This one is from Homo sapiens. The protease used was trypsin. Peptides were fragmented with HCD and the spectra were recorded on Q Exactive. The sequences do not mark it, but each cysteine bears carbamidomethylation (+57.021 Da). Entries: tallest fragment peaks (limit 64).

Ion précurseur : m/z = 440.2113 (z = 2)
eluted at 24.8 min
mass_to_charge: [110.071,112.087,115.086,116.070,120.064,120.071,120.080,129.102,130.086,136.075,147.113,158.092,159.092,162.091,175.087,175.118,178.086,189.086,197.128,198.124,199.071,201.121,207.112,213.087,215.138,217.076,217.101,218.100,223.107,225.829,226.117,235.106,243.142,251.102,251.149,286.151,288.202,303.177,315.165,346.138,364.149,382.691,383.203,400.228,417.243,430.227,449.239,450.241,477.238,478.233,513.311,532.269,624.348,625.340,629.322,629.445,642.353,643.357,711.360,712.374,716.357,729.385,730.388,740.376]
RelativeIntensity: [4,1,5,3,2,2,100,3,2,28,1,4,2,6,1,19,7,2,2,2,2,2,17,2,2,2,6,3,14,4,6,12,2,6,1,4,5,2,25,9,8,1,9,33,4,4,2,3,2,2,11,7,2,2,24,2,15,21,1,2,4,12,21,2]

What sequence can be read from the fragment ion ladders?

From precursor m/z 440.2113 and charge 2+, the neutral mass comes to 878.408 Da.

y-ion ladder, read starting at the C-terminus, from H2O plus a proton (19.018):
y1 175.118: +156.100 = R
y2 288.202: +113.084 = L/I
y3 417.243: +129.041 = E
y4 532.269: +115.026 = D
y5 629.322: +97.053 = P
y6 716.357: +87.035 = S
Beyond the last y ion, up to the whole peptide (MH+): 163.06 = Y

Peptide match YSPDELR; calc. mass 878.413 Da. Note that the steps do not separate L from I.

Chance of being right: 99%
Identified fragments:
112.087 → immonium R-17
136.075 → immonium Y
158.092 → y1-17
175.118 → y1
223.107 → a2
251.102 → b2
288.202 → y2
315.165 → y5^2+
417.243 → y3
532.269 → y4
629.322 → y5
716.357 → y6
Likely also present: FSEIPQR (2+, m/z 438.73): b2 235.106, y2 303.177, b3 364.149, y3 400.228, y4 513.311, y5 642.353, y6 729.385